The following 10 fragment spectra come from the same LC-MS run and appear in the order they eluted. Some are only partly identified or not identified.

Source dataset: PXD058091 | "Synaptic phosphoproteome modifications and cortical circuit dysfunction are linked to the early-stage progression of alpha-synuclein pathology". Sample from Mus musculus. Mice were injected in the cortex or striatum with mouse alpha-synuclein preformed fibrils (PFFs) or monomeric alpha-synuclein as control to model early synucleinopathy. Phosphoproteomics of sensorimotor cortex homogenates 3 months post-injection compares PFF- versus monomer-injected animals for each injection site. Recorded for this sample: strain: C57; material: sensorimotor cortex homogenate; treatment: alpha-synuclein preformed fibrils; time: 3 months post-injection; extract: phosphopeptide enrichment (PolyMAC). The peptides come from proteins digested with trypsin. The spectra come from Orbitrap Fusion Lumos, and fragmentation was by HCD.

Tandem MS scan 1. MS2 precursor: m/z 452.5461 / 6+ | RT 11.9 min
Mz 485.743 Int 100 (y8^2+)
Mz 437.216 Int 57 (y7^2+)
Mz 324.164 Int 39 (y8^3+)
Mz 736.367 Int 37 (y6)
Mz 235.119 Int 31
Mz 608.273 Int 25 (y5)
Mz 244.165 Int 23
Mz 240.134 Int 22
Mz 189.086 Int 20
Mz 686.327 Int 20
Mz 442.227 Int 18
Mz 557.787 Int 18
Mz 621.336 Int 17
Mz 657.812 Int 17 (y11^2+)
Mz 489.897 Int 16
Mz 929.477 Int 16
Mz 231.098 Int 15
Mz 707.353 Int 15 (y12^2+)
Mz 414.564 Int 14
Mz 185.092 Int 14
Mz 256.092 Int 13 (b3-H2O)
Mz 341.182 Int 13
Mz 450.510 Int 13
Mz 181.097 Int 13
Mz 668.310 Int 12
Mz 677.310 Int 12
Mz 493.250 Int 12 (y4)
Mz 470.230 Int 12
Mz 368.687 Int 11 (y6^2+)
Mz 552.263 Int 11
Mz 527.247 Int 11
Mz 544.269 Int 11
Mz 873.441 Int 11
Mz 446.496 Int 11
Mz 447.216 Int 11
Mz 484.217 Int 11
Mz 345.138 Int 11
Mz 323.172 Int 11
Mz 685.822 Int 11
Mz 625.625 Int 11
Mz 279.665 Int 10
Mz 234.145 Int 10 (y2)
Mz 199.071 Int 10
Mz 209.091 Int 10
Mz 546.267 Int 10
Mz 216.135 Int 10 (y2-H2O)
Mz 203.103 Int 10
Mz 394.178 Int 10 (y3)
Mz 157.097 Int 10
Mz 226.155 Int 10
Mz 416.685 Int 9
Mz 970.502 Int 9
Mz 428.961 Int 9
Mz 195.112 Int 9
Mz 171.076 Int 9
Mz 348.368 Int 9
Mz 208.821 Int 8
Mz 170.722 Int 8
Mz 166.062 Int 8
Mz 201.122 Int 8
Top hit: GSEPSTEHSQKEVTQDPHKDVC[Carbamidomethyl]SK [probable, 90%]
PTMs: carbamidomethylation on C22
Explained intensity: 37%
Neutral mass: 2709.233 Da

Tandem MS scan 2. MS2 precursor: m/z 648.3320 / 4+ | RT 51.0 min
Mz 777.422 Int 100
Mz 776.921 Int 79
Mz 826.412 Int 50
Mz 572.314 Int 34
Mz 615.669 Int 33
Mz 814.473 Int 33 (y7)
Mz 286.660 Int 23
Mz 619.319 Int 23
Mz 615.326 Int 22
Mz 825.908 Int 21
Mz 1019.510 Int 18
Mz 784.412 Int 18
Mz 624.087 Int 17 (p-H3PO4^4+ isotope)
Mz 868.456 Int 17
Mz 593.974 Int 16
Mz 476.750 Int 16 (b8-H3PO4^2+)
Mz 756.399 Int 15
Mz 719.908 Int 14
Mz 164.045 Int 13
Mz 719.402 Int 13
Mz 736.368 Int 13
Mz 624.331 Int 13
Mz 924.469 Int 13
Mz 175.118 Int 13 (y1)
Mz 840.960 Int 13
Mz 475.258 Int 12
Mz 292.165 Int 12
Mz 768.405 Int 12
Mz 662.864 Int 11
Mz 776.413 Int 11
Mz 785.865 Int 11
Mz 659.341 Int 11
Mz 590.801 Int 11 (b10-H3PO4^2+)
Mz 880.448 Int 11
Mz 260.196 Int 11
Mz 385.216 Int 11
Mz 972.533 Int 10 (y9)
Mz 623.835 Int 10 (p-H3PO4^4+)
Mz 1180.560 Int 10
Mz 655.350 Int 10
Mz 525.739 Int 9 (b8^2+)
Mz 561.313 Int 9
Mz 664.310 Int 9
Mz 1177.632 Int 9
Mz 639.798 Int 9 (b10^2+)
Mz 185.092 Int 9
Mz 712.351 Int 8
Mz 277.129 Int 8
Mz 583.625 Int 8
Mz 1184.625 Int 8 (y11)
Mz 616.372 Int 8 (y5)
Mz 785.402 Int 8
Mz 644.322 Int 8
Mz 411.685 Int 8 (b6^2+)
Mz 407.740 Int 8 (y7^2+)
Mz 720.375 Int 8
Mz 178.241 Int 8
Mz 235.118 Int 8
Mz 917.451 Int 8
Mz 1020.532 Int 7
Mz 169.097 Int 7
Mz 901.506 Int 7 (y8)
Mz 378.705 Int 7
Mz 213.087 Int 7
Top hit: RRVS[Phospho]QDLDVEKPDASPTSLQLR [probable, 90%]
PTMs: phosphorylation on S4
Explained intensity: 17%
Neutral mass: 2589.299 Da

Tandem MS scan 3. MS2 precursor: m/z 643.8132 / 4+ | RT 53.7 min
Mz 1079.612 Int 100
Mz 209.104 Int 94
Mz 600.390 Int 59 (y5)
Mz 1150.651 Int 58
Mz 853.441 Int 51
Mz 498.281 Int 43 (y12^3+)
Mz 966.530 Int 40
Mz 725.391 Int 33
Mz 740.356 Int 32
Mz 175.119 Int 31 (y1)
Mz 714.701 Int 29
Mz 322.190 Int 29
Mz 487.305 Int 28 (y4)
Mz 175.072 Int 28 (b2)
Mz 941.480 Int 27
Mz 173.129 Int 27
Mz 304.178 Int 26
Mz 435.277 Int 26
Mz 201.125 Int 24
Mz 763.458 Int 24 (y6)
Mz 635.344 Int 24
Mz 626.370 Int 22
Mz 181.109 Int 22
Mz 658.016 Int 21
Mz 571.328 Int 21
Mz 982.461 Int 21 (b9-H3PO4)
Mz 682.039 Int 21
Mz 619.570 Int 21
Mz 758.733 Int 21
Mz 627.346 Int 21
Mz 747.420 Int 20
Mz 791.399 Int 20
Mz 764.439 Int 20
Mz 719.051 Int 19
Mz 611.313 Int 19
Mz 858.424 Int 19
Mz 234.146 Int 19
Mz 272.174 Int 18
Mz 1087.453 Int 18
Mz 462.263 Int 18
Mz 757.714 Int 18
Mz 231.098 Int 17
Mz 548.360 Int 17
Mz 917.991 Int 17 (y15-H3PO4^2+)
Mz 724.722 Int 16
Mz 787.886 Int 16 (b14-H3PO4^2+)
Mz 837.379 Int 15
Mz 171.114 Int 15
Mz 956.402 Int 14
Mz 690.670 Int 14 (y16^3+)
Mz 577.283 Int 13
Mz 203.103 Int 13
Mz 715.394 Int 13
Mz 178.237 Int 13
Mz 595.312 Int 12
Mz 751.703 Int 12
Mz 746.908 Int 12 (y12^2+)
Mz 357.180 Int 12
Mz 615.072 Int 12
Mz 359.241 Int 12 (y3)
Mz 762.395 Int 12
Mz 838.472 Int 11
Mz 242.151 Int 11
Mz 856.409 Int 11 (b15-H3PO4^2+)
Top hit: SSQSLHC[Carbamidomethyl]LS[Phospho]PRQPNHYLQALR [probable, 90%]; alternatively SSQS[Phospho]LHC[Carbamidomethyl]LSPRQPNHYLQALR [unlikely, 5%]
PTMs: carbamidomethylation on C7 and phosphorylation on S9
Explained intensity: 20%
Neutral mass: 2571.224 Da
Another precursor seems to contribute: HALIIYDDLSK (2+), giving 209.10 b2, 234.15 y2, 322.19 b3, 435.28 b4, 548.36 b5, 577.28 y5, 853.44 y7, 941.48 b8

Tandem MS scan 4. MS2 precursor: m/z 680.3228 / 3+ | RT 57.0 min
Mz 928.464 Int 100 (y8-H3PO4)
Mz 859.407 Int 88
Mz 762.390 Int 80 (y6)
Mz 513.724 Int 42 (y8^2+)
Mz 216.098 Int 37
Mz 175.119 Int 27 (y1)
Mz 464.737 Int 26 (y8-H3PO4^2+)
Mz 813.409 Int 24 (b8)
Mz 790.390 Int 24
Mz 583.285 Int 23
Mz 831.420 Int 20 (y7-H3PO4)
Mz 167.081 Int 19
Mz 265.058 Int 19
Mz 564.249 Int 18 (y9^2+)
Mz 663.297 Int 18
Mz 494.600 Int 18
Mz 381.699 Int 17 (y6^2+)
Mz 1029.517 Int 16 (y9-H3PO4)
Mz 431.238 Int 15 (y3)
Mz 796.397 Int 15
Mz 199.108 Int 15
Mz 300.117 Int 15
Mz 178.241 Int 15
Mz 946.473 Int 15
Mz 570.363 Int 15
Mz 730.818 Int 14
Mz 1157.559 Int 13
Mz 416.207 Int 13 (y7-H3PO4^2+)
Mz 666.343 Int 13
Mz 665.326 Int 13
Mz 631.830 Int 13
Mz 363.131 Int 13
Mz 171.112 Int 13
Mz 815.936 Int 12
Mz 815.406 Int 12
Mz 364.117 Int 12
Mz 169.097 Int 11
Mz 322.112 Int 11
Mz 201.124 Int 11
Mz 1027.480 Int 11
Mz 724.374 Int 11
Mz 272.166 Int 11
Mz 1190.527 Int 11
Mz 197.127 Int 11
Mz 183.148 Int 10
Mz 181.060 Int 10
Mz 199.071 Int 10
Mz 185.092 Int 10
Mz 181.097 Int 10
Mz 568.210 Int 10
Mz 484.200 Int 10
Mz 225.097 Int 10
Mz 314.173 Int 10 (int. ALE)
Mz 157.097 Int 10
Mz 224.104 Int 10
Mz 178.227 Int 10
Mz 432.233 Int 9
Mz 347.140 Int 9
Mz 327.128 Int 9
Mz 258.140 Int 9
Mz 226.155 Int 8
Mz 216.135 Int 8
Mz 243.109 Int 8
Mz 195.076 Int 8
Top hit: VNQSALEAVTPS[Phospho]PSFQQR [probable, 90%]
PTMs: phosphorylation on S12
Explained intensity: 36%
Neutral mass: 2037.947 Da

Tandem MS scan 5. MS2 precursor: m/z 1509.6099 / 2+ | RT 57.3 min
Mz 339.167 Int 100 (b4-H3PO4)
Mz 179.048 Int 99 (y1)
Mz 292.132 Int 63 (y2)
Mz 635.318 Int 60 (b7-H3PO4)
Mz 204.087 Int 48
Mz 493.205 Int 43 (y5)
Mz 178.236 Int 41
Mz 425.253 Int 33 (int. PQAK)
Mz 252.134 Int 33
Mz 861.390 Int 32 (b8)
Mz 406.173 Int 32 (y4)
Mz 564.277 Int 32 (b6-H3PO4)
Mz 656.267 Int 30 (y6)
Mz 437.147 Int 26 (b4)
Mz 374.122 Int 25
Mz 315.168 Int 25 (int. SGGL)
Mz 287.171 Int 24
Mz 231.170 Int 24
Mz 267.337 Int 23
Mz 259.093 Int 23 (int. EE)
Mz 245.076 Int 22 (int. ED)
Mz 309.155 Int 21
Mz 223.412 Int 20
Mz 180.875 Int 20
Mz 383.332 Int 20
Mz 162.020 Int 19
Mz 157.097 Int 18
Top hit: S[Phospho]PATPQAKPDGAAGMAAEEEEDEYSGGLC[Carbamidomethyl] [possible, 50%]; alternatively SPAT[Phospho]PQAKPDGAAGMAAEEEEDEYSGGLC[Carbamidomethyl] [possible, 40%]
Neutral mass: 3017.205 Da

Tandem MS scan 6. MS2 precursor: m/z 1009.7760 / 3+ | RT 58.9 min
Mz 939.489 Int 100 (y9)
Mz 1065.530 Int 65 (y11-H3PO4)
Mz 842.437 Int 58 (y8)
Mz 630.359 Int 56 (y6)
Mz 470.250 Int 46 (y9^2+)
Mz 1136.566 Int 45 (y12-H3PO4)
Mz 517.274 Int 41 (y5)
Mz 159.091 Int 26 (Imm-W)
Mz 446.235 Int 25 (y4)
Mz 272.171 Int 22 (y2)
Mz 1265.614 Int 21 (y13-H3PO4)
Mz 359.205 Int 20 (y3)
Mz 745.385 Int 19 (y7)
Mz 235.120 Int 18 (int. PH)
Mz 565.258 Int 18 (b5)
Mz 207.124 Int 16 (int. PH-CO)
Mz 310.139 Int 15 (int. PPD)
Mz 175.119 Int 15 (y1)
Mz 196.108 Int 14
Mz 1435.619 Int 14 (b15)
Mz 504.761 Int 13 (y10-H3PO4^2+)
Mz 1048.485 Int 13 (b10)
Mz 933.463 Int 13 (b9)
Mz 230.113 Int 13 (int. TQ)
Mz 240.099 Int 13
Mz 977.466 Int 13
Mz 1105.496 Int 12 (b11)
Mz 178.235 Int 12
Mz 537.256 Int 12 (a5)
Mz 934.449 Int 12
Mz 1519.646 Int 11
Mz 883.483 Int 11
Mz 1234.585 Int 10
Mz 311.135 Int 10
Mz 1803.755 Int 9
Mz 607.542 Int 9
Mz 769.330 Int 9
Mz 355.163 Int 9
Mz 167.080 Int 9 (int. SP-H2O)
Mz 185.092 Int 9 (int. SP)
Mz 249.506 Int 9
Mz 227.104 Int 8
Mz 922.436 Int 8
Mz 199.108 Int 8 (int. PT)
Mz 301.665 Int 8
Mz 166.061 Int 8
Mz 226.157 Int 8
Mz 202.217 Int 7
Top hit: GSWPHPTGLDGGSGETQEAGS[Phospho]PPDLASSPR [confident, 99%]
PTMs: phosphorylation on S21
Explained intensity: 79%
Neutral mass: 3026.306 Da

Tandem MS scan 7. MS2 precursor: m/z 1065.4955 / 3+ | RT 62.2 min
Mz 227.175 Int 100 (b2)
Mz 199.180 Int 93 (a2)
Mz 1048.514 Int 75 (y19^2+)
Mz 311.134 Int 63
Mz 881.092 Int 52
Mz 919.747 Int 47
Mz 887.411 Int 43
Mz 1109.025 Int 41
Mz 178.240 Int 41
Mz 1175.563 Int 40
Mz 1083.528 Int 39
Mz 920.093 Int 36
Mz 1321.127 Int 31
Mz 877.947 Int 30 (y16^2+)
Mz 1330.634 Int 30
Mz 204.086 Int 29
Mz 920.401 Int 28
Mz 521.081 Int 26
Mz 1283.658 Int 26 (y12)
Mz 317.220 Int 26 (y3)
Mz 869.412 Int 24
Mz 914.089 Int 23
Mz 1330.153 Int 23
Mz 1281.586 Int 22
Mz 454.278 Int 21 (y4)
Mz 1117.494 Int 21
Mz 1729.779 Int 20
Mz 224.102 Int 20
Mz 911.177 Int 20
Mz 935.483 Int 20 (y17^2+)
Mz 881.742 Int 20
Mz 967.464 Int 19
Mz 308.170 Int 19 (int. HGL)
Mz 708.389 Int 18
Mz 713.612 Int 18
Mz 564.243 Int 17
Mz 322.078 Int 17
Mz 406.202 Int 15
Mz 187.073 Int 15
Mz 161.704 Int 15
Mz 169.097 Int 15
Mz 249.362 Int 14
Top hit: LLLPGSS[Phospho]PSS[Phospho]PEDEVKDREGEVTASHGLK [unlikely, 35%]; alternatively LLLPGS[Phospho]S[Phospho]PSSPEDEVKDREGEVTASHGLK [unlikely, 15%]; alternatively LLLPGS[Phospho]SPSS[Phospho]PEDEVKDREGEVTASHGLK [unlikely, 10%]; alternatively LLLPGSSPS[Phospho]S[Phospho]PEDEVKDREGEVTASHGLK [unlikely, 10%]; alternatively anything else [unlikely, 30%]
Neutral mass: 3193.465 Da

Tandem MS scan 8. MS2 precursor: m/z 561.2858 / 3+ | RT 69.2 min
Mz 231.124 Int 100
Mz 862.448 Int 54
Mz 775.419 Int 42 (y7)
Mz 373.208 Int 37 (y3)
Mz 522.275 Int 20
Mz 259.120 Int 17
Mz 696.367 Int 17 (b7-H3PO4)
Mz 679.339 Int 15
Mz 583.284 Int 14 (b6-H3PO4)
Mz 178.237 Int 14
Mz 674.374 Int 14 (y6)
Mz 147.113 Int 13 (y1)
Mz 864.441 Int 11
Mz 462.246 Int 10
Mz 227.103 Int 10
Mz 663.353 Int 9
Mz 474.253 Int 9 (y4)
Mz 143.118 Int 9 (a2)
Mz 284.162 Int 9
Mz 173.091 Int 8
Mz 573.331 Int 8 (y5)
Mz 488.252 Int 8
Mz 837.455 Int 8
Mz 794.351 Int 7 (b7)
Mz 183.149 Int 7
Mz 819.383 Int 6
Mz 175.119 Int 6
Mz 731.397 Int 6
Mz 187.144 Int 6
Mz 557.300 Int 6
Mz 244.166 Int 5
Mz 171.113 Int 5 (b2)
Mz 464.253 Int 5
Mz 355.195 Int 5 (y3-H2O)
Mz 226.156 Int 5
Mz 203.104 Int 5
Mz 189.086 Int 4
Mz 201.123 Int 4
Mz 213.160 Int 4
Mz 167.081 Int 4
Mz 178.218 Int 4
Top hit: GIS[Phospho]QTNLITTVTPEK [possible, 60%]; alternatively GISQT[Phospho]NLITTVTPEK [possible, 40%]
Neutral mass: 1680.836 Da

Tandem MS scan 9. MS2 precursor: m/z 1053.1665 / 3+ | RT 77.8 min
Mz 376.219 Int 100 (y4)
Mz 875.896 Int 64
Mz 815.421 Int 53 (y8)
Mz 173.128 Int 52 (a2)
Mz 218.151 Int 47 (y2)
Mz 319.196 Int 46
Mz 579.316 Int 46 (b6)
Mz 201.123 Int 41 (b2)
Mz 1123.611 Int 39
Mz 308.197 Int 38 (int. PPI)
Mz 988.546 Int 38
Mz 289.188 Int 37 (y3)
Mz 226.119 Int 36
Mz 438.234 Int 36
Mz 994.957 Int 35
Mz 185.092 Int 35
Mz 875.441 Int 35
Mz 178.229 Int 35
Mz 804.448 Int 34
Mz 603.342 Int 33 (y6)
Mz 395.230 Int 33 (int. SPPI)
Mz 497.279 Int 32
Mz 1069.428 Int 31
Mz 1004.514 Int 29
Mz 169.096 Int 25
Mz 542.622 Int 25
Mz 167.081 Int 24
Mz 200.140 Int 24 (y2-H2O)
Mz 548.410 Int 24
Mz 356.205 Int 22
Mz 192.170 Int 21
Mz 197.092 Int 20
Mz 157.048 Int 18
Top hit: TVPSPPISPQALVEGENDEQSS[Phospho]PDQVSAAK [unlikely, 35%]; alternatively TVPSPPIS[Phospho]PQALVEGENDEQSSPDQVSAAK [unlikely, 10%]; alternatively TVPSPPISPQALVEGENDEQS[Phospho]SPDQVSAAK [unlikely, 10%]; alternatively anything else [possible, 45%]
Neutral mass: 3156.478 Da

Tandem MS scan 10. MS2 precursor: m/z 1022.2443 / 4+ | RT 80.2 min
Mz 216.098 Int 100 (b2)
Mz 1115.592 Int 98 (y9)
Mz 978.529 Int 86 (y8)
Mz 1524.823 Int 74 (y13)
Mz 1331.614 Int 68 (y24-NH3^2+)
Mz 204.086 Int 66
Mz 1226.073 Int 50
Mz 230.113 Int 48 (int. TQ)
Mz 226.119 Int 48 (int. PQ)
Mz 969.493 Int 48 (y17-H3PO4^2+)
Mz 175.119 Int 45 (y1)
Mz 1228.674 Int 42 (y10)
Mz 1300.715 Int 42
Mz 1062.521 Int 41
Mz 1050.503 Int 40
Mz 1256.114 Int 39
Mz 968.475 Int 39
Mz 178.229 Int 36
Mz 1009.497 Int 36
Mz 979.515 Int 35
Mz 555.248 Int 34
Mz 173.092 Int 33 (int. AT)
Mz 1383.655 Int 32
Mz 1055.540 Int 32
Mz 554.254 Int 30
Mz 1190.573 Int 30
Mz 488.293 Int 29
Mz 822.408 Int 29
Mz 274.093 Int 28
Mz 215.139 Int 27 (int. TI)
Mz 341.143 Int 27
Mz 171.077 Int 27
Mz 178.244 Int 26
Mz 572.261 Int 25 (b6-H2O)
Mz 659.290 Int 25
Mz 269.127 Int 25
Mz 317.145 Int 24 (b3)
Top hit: TNTSSVTTTITQATATANTANTENS[Phospho]PQALHNSQFLLTR [unlikely, 35%]; alternatively TNTSSVTTTITQATATANTANT[Phospho]ENSPQALHNSQFLLTR [unlikely, 5%]; alternatively anything else [possible, 60%]
Neutral mass: 4084.948 Da